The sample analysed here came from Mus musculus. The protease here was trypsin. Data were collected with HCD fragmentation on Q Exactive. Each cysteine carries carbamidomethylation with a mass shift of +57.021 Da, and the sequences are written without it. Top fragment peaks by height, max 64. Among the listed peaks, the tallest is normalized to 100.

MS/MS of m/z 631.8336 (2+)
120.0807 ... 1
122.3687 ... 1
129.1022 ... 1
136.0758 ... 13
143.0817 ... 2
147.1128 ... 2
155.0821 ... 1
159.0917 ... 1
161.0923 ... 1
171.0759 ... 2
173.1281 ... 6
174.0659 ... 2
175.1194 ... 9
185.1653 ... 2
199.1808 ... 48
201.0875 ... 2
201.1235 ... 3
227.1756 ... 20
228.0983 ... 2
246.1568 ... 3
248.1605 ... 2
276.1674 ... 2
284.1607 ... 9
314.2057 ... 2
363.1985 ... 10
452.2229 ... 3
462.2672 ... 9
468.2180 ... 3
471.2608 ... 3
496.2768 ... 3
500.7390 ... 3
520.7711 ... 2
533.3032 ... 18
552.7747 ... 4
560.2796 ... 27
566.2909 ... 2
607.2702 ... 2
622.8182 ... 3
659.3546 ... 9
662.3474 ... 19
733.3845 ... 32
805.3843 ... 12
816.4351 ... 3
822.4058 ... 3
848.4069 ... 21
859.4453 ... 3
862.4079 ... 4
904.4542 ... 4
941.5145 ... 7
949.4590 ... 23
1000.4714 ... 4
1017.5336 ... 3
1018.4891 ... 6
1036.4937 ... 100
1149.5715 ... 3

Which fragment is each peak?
{"175.1194": "y1 +R", "276.1674": "y2 +T", "363.1985": "y3 +S", "462.2672": "y4 +V", "533.3032": "y5 +A", "662.3474": "y6 +E", "733.3845": "y7 +A", "848.4069": "y8 +D", "949.4590": "y9 +T", "1036.4937": "y10 +S", "1149.5715": "y11 +L", "227.1756": "b2 +LL", "314.2057": "b3 +S", "1018.4891": "y10-H2O", "566.2909": "y11-H2O 2+", "199.1808": "a2", "622.8182": "precursor-H2O 2+", "173.1281": "internal LS-CO", "201.0875": "internal AE", "201.1235": "internal LS"}

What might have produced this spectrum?
LLSTDAEAVSTR (high)